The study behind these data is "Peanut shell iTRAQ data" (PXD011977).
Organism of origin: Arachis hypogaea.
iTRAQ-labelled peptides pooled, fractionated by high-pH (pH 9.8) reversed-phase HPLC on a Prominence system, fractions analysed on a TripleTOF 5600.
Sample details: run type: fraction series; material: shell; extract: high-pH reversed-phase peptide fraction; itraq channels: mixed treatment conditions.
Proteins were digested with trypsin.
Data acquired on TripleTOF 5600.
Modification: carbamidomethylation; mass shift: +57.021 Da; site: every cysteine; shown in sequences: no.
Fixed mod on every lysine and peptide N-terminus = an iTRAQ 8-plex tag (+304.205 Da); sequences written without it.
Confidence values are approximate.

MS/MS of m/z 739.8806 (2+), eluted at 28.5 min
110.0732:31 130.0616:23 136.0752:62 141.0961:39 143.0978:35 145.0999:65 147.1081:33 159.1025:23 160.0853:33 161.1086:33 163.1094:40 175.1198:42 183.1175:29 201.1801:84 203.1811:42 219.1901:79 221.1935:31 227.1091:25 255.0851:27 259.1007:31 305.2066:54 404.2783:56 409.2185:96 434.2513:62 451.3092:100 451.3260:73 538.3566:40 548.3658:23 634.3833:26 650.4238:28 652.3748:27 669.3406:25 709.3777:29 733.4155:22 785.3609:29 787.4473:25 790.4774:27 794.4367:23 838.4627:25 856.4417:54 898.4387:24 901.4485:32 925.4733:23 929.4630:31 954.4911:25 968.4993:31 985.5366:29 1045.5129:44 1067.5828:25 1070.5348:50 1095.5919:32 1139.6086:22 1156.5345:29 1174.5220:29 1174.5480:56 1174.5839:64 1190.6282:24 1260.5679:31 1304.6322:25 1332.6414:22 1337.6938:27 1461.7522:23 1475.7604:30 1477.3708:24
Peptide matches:
- EFQFVDAYR [99%]
Mods: only the fixed ones | Elemental formula: C62[13C]7H99N16[15N]O19 | Mass error: -2.8 ppm | Cleavages seen: 6 of 8 | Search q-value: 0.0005 | Measured neutral mass: 1477.747 Da | Residues whose order the peaks leave open: V5-D6, A7-Y8
Assigned peaks:
* 175.1198 = y1
* 409.2185 = y3
* 898.4387 = y7
* 1045.5129 = y8
* 434.2513 = b1
* 709.3777 = b3
* 856.4417 = b4
* 1070.5348 = b6
* 1304.6322 = b8
* 136.0752 = Y immonium